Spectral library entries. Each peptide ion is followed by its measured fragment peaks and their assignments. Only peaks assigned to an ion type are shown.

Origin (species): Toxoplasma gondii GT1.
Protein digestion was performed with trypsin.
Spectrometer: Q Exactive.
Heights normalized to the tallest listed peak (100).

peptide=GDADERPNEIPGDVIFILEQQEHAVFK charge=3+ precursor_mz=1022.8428
270.107	44	internal PGD
294.181	25	y2
369.177	22	internal PGDV
393.247	11	y3
464.286	13	y4
482.258	13	internal PGDVI
549.250	8	b10(2+)
601.348	19	y5
614.819	8	y10(2+)
629.324	8	internal PGDVIF
671.362	7	y11(2+)
683.795	14	b13(2+)
730.387	12	y6
733.330	42	b14(2+)
744.892	8	y12(2+)
789.873	30	b15(2+)
858.447	13	y7
863.407	22	b16(2+)
984.395	27	b9
986.508	21	y8
1069.495	8	a10
1096.536	7	b20-NH3(2+)
1097.486	100	b10
1115.546	50	y9
1210.611	7	y10-H2O
1228.629	51	y10
1337.631	12	b24(2+)
1341.713	30	y11
1366.585	30	b13
1465.658	35	b14
1488.786	26	y12
1578.748	24	b15
Conf.: 99%

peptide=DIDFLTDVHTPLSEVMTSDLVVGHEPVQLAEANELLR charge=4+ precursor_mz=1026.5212
288.202	17	y2
324.128	17	internal GHE
344.144	55	b3
401.284	13	y3
423.197	12	internal VGHE
463.219	12	a4
491.212	34	b4
604.295	15	b5
644.376	37	y5
705.341	13	b6
715.408	64	y6
783.372	19	b14-H2O(2+)
792.385	14	b14(2+)
838.436	19	y15(2+)
844.449	91	y7
887.969	16	y16(2+)
915.489	100	y8
937.501	13	y17(2+)
938.000	18	y17(2+) 13C
1028.572	47	y9
1051.558	20	y19(2+)
1145.622	34	y21(2+)
1156.625	21	y10
1211.126	31	y22(2+)
1352.747	88	y12
1367.664	14	b12
1368.669	21	b12 13C
1376.150	12	b25(2+)
1473.755	25	y27(2+)
1474.232	42	b27(2+)
1481.773	21	y13
1538.274	11	b28(2+)
1583.744	19	b14
1594.795	13	b29(2+)
1675.848	19	y15
1682.816	19	b15
Conf.: 99%